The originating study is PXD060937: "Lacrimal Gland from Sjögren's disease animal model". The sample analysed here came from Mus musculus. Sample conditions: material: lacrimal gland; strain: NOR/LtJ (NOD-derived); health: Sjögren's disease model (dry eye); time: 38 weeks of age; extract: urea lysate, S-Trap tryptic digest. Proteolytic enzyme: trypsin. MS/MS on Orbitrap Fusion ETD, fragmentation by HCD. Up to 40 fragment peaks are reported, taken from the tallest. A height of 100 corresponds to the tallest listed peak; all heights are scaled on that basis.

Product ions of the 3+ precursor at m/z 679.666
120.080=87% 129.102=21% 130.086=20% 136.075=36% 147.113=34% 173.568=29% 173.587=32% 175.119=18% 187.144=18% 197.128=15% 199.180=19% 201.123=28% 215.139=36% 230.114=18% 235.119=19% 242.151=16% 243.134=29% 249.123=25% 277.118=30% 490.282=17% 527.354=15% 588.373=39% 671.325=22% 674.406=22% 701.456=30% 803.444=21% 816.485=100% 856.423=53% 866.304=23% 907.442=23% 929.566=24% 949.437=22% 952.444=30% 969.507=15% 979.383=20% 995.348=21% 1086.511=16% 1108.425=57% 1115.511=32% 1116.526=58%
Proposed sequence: IPHFGYC(mmts)DEIDLTQLVK, 90%
Theoretical neutral mass: 2035.9747 Da
Share of listed intensity explained: 39%
Bonds covered: 6 of 16
Protein: Lipoamide acyltransferase component of branched-chain alpha-keto acid dehydrogenase complex, mitochondrial (Dbt, P53395)
Position in protein: 273-289
Taxon: Mus musculus
Measured neutral mass: 2035.976 Da
Residues whose order the peaks leave open: I1-D8, T13-V16
Peaks accounted for:
y_1 147.113
y_5 588.373
y_6 701.456
y_7 816.485
y_8 929.566
b_8 979.383
b_9 1108.425
y_1-18 129.102
y_1-17 130.086
imm. F 120.080
imm. Y 136.075